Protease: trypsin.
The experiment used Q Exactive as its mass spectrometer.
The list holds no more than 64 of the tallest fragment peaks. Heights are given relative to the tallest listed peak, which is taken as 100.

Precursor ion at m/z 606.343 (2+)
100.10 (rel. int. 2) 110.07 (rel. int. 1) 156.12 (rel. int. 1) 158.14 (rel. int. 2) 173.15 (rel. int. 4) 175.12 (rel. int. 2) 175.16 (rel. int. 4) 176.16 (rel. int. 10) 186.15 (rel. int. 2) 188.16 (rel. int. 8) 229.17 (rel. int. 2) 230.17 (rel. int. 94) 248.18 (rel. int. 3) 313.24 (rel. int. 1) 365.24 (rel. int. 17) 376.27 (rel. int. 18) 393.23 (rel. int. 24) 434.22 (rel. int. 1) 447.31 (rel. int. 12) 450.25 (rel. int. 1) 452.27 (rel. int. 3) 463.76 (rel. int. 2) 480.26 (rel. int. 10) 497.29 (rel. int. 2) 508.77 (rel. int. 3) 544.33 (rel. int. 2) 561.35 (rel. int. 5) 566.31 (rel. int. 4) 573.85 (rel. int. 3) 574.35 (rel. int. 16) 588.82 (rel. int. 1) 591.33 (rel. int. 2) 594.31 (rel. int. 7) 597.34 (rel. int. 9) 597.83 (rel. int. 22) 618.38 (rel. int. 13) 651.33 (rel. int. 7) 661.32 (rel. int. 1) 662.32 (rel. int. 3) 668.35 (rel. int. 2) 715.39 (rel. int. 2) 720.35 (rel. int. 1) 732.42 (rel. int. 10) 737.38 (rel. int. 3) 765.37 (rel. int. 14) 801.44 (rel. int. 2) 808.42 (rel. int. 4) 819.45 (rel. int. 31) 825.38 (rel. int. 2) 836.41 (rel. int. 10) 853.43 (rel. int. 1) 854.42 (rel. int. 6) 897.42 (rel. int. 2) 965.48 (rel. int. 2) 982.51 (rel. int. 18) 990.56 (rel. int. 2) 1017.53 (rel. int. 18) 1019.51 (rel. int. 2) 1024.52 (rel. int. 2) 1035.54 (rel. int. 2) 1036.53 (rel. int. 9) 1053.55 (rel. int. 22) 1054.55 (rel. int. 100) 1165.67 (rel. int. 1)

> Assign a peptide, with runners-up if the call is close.
(tmt)-YSNGNAK(tmt)
P(correct): 0.99

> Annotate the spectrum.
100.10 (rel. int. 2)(?) 110.07 (rel. int. 1)(?) 156.12 (rel. int. 1)(?) 158.14 (rel. int. 2)(?) 173.15 (rel. int. 4)(?) 175.12 (rel. int. 2)(?) 175.16 (rel. int. 4)(?) 176.16 (rel. int. 10)(?) 186.15 (rel. int. 2)(?) 188.16 (rel. int. 8)(?) 229.17 (rel. int. 2)(?) 230.17 (rel. int. 94)(cleaved tag) 248.18 (rel. int. 3)(?) 313.24 (rel. int. 1)(?) 365.24 (rel. int. 17)(a(1)) 376.27 (rel. int. 18)(y(1)) 393.23 (rel. int. 24)(b(1)) 434.22 (rel. int. 1)(?) 447.31 (rel. int. 12)(y(2)) 450.25 (rel. int. 1)(?) 452.27 (rel. int. 3)(a(2)) 463.76 (rel. int. 2)(?) 480.26 (rel. int. 10)(b(2)) 497.29 (rel. int. 2)(?) 508.77 (rel. int. 3)(?) 544.33 (rel. int. 2)(y(3)-NH3) 561.35 (rel. int. 5)(y(3)) 566.31 (rel. int. 4)(a(3)) 573.85 (rel. int. 3)(?) 574.35 (rel. int. 16)(?) 588.82 (rel. int. 1)(?) 591.33 (rel. int. 2)(?) 594.31 (rel. int. 7)(b(3)) 597.34 (rel. int. 9)(prec-H2O 2+) 597.83 (rel. int. 22)(prec-NH3 2+) 618.38 (rel. int. 13)(y(4)) 651.33 (rel. int. 7)(b(4)) 661.32 (rel. int. 1)(?) 662.32 (rel. int. 3)(?) 668.35 (rel. int. 2)(?) 715.39 (rel. int. 2)(y(5)-NH3) 720.35 (rel. int. 1)(?) 732.42 (rel. int. 10)(y(5)) 737.38 (rel. int. 3)(a(5)) 765.37 (rel. int. 14)(b(5)) 801.44 (rel. int. 2)(y(6)-H2O) 808.42 (rel. int. 4)(a(6)) 819.45 (rel. int. 31)(y(6)) 825.38 (rel. int. 2)(?) 836.41 (rel. int. 10)(b(6)) 853.43 (rel. int. 1)(?) 854.42 (rel. int. 6)(?) 897.42 (rel. int. 2)(?) 965.48 (rel. int. 2)(?) 982.51 (rel. int. 18)(?) 990.56 (rel. int. 2)(?) 1017.53 (rel. int. 18)(?) 1019.51 (rel. int. 2)(?) 1024.52 (rel. int. 2)(?) 1035.54 (rel. int. 2)(?) 1036.53 (rel. int. 9)(?) 1053.55 (rel. int. 22)(?) 1054.55 (rel. int. 100)(?) 1165.67 (rel. int. 1)(?)

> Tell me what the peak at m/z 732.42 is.
Assignment for m/z 732.42: y(5), i.e. the last 5 residues (NGNAK), charge 1+.

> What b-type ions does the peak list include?
b1, b2, b3, b4, b5 and b6.

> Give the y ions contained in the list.
y1, y2, y3, y4, y5 and y6.